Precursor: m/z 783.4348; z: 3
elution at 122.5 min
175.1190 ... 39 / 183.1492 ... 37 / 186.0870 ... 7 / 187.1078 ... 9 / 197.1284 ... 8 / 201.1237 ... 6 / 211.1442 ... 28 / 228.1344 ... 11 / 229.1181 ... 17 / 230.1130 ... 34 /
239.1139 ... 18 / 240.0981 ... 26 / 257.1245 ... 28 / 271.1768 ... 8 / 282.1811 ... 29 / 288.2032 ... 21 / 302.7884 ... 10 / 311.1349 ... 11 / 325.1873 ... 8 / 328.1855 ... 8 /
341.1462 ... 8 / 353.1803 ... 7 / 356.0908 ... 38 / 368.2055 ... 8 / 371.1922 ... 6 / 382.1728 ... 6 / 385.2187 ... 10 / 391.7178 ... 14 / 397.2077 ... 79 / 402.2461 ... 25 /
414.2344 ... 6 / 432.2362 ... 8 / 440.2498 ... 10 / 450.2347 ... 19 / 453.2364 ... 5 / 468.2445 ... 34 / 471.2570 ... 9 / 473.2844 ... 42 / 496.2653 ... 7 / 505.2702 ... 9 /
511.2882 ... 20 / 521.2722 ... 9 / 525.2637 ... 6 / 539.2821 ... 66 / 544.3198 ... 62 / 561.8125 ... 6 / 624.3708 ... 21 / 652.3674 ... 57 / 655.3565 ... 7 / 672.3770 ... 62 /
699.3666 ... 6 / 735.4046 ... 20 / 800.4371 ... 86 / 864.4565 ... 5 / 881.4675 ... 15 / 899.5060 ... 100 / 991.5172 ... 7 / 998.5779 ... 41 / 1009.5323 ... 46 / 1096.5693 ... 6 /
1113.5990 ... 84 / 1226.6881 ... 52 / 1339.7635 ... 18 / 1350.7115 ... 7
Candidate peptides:
1. PLADAALTQQILDVVQQAANLR, probability 99%
Mods: none
Calculated mass: 2347.2860 Da
Mass error: -1.4 ppm
Matched intensity: 85%
Bonds covered: 19 of 21
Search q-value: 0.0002
Protein match: 13 kDa ribonucleoprotein-associated protein (SNU13, P39990)
Protein positions: 10-31
Protein's organism: Saccharomyces cerevisiae
Observed mass: 2347.283 Da
Termini: one end was not made by the enzyme
Peak assignments: 175.1190 = y1, 183.1492 = a2, 186.0870 = internal-AN, 201.1237 = internal-LD-CO, 211.1442 = b2, 228.1344 = internal-VQ, 229.1181 = internal-LD, 230.1130 = internal-TQ, 257.1245 = internal-QQ, 271.1768 = y2-NH3, 282.1811 = b3, 288.2032 = y2, 328.1855 = internal-LDV, 371.1922 = internal-LADA, 385.2187 = y3-NH3, 397.2077 = b4, 402.2461 = y3, 414.2344 = internal-ALTQ, 440.2498 = a5, 450.2347 = b5-H2O, 468.2445 = b5, 471.2570 = internal-LTQQ, 473.2844 = y4, 511.2882 = a6, 521.2722 = b6-H2O, 539.2821 = b6, 544.3198 = y5, 624.3708 = a7, 652.3674 = b7, 655.3565 = y6-NH3, 672.3770 = y6, 735.4046 = b8-H2O, 800.4371 = y7, 881.4675 = b9, 899.5060 = y8, 991.5172 = b10-H2O, 998.5779 = y9, 1009.5323 = b10, 1096.5693 = y10-NH3, 1113.5990 = y10, 1226.6881 = y11, 1339.7635 = y12

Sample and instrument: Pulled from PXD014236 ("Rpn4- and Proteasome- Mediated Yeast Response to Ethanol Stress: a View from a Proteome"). The analysed material came from Saccharomyces cerevisiae. Sample details: medium: YPD. Proteolysis: trypsin. MS instrument: Q Exactive HF.